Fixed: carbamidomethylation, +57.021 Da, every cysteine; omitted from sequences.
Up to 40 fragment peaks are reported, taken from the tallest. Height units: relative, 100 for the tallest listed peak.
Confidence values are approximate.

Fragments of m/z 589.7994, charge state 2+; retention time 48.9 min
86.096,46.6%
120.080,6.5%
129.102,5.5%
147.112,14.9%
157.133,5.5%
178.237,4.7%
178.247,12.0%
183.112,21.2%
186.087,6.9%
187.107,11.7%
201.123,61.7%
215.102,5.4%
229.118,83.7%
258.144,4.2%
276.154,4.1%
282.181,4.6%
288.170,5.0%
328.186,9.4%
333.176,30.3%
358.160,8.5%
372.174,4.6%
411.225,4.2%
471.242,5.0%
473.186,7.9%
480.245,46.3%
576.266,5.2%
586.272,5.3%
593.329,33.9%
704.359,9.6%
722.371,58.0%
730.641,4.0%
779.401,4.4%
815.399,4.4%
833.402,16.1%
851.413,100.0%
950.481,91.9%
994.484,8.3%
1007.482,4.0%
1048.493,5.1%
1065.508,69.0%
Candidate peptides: {"LDVEELFGEK": "high"}
PTMs: none
Elemental formula: C53H83N11O19
Calculated monoisotopic mass: 1177.5867 Da
Mass error: -2.1 ppm
Intensity explained: 88%
Bond coverage: 9 of 9
Termini: one end was not made by the enzyme
Order not fixed by the main ion series: none
Ions assigned:
- 86.096: Imm-L/I
- 120.080: Imm-F
- 129.102: y1-H2O
- 147.112: y1
- 187.107: internal DV-CO
- 201.123: a2
- 215.102: internal DV
- 229.118: b2
- 258.144: y2-H2O
- 276.154: y2
- 328.186: b3
- 333.176: y3
- 358.160: internal VEE
- 372.174: internal EEL
- 471.242: internal VEEL
- 473.186: internal DVEE
- 480.245: y4
- 586.272: b5
- 593.329: y5
- 704.359: y6-H2O
- 722.371: y6
- 833.402: y7-H2O
- 851.413: y7
- 950.481: y8
- 1065.508: y9

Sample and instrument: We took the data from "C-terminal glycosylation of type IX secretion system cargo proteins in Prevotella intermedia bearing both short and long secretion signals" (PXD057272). This sample is of Prevotella intermedia ATCC 25611 = DSM 20706 origin. Sample details: strain: ATCC 25611; medium: brain-heart infusion and tryptic soy broth with hemin, vitamin K and cysteine; time: 24 h growth. Peptides were produced with trypsin as the protease. Acquired on Orbitrap Fusion Lumos with HCD.